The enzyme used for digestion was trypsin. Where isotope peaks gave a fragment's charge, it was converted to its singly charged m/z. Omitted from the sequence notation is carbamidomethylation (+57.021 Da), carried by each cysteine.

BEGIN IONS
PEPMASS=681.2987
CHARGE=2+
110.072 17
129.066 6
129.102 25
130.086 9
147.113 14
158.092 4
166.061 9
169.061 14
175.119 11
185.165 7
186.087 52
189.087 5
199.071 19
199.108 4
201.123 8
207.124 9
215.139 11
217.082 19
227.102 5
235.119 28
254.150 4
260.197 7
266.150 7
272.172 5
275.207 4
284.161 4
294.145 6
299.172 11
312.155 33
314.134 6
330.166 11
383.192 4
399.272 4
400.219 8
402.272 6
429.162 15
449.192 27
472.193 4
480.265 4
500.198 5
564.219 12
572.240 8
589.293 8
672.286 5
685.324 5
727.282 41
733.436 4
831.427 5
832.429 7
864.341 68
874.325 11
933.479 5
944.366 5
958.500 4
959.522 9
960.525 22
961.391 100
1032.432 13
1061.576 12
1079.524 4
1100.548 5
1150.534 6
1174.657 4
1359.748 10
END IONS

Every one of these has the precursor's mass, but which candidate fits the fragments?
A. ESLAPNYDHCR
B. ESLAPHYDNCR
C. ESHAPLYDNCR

B fits best. Totals of matched b and y ions: 6 for A, 9 for B and 5 for C.

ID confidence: secure, 99%
Ions assigned:
m/z 961.391: y7
m/z 864.341: y6
m/z 727.282: y5
m/z 312.155: b3-H2O
m/z 235.119: int(PH)
m/z 449.192: y3
m/z 199.071: b2-H2O
m/z 217.082: b2
m/z 110.072: imm. H
m/z 1032.432: y8
m/z 564.219: y4
m/z 175.119: y1
m/z 330.166: b3
m/z 207.124: int(PH-CO)
m/z 201.123: int(SL)
m/z 944.366: y7-NH3
m/z 189.087: a2
m/z 383.192: b4-H2O
m/z 472.193: y7-H2O 2+
m/z 158.092: y1-NH3